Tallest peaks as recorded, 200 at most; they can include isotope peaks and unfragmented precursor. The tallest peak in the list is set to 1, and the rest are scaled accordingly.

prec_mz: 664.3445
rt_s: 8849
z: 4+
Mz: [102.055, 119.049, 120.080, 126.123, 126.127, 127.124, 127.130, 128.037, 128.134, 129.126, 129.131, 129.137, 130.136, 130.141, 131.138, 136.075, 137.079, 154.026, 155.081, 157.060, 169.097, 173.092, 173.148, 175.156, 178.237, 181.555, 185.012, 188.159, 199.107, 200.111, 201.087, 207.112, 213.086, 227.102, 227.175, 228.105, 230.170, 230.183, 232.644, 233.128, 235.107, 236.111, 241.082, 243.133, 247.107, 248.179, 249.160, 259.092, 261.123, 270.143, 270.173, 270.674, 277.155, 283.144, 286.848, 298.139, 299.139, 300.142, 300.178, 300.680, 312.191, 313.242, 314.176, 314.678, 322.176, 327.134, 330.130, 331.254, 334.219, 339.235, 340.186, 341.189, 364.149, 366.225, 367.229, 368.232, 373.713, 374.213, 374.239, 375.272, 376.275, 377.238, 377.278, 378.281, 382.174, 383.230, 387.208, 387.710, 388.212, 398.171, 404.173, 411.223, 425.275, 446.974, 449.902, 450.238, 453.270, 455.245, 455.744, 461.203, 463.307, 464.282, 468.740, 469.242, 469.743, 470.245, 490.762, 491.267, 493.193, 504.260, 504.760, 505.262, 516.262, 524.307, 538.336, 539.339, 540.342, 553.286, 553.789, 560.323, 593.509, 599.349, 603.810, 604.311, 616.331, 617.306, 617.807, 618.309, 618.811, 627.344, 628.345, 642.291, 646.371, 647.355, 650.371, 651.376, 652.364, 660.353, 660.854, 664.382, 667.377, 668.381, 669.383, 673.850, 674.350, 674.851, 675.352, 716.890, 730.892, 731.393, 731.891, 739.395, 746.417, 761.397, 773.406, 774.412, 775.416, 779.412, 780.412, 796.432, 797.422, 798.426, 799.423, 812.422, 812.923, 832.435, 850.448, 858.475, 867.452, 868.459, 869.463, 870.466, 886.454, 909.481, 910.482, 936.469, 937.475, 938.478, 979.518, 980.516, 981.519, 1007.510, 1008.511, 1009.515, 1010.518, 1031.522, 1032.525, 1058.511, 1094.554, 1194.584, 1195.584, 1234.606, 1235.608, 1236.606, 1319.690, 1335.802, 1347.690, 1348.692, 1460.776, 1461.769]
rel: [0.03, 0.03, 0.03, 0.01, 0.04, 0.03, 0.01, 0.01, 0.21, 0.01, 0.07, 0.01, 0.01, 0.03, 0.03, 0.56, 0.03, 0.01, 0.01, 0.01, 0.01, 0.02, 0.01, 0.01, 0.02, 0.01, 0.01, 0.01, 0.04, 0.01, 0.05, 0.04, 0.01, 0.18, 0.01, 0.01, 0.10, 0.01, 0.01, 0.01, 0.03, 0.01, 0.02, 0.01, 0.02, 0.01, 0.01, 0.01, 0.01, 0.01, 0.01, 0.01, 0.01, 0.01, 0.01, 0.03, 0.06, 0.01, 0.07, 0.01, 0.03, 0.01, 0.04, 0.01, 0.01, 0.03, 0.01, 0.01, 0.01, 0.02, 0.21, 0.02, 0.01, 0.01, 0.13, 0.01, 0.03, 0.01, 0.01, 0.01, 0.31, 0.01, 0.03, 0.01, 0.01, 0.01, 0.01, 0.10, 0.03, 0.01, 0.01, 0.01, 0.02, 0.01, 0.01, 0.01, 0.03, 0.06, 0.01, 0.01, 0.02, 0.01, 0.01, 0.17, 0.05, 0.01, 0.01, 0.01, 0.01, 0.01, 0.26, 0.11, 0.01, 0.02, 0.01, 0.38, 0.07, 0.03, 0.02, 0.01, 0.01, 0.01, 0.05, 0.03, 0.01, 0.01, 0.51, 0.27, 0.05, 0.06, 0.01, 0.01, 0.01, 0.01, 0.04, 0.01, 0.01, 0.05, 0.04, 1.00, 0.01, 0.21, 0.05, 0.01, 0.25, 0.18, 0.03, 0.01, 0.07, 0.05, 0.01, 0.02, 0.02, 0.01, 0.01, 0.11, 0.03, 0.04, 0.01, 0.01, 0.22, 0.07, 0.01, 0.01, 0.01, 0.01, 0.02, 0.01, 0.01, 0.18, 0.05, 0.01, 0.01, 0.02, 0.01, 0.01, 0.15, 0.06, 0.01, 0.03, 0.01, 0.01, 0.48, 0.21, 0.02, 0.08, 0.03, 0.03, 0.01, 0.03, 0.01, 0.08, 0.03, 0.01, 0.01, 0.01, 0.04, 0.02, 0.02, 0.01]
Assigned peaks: 376.275 y1 +K[TMT6plex] | 539.339 y2 +Y | 270.173 y2²⁺ | 668.381 y3 +E | 797.422 y4 +E | 868.459 y5 +A | 1031.522 y6 +Y | 516.262 y6²⁺ | 1194.584 y7 +Y | 367.229 b1 +[TMT6plex]-H | 464.282 b2 +P | 232.644 b2²⁺ | 627.344 b3 +Y | 314.176 b3²⁺ | 774.412 b4 +F | 387.710 b4²⁺ | 937.475 b5 +Y | 469.242 b5²⁺ | 1008.511 b6 +A | 504.760 b6²⁺ | 553.286 b7²⁺ +P | 1234.606 b8 +E | 617.807 b8²⁺ | 1347.690 b9 +L | 674.350 b9²⁺ | 1460.776 b10 +L | 730.892 b10²⁺ | 812.422 b11²⁺ +Y | 1058.511 b15²⁺ | 650.371 y3-H2O | 779.412 y4-H2O | 850.448 y5-H2O | 339.235 a1 | 599.349 a3 | 746.417 a4 | 909.481 a5 | 980.516 a6 | 1319.690 a9 | 169.097 internal AP | 173.092 internal AE-CO | 199.107 internal PE-CO | 201.087 internal AE | 207.112 internal YA-CO | 227.102 internal PE | 227.175 internal LL | 233.128 internal PY-CO | 235.107 internal YA | 241.082 internal EE-H2O | 243.133 internal EL | 249.160 internal LY-CO | 259.092 internal EE | 261.123 internal PY | 277.155 internal LY | 298.139 internal APE | 299.139 internal YY-CO | 322.176 internal PEL-H2O | 327.134 internal YY | 330.130 internal AEE | 340.186 internal PEL | 364.149 internal YAE | 382.174 internal FYA | 398.171 internal YYA | 411.223 internal APEL | 453.270 internal PELL | 461.203 internal YAPE | 493.193 internal YAEE | 616.331 internal PELLY | 642.291 internal PYFYA | 102.055 imm E | 120.080 imm F | 136.075 imm Y | 230.170 whole tag | 126.123 reporter ion | 126.127 reporter ion | 127.124 reporter ion | 127.130 reporter ion | 128.134 reporter ion | 129.126 reporter ion | 129.131 reporter ion | 129.137 reporter ion | 130.136 reporter ion | 130.141 reporter ion | 131.138 reporter ion | 137.079 imm Y 13C | 200.111 internal PE-CO 13C | 228.105 internal PE 13C | 236.111 internal YA 13C | 270.674 y2²⁺ 13C | 300.142 internal YY-CO 13C | 314.678 b3²⁺ 13C | 341.189 internal PEL 13C | 368.232 b1 13C | 377.278 y1 13C | 378.281 y1 13C2 | 388.212 b4²⁺ 13C | 469.743 b5²⁺ 13C | 470.245 b5²⁺ 13C2 | 505.262 b6²⁺ 13C | 540.342 y2 13C | 553.789 b7²⁺ 13C | 618.309 b8²⁺ 13C | 618.811 b8²⁺ 13C2 | 628.345 b3 13C | 651.376 y3-H2O 13C | 669.383 y3 13C | 674.851 b9²⁺ 13C | 675.352 b9²⁺ 13C2 | 731.393 b10²⁺ 13C | 731.891 b10²⁺ 13C2 | 775.416 b4 13C | 780.412 y4-H2O 13C | 798.426 y4 13C | 799.423 y4 13C2 | 812.923 b11²⁺ 13C | 869.463 y5 13C | 870.466 y5 13C2 | 910.482 a5 13C | 938.478 b5 13C | 981.519 a6 13C | 1009.515 b6 13C | 1010.518 b6 13C2 | 1032.525 y6 13C | 1195.584 y7 13C | 1235.608 b8 13C | 1236.606 b8 13C2 | 1348.692 b9 13C | 1461.769 b10 13C
First choice: [TMT6plex]-HPYFYAPELLYYAEEYK[TMT6plex], probability 0.99
Elemental formula: C125[13C]8H182N22[15N]2O33
Calculated mass: 2653.3510 Da
Intensity explained: 81%
Precursor neutral mass: 2653.349 Da

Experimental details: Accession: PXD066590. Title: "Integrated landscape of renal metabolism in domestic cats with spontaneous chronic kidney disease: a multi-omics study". The sample was taken from Felis catus. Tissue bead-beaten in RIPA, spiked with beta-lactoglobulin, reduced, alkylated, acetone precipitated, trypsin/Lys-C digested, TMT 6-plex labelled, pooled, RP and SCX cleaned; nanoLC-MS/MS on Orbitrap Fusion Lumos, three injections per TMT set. Experimental condition: material: kidney medulla. The protease here was trypsin. Note that the instrument was Orbitrap Fusion Lumos.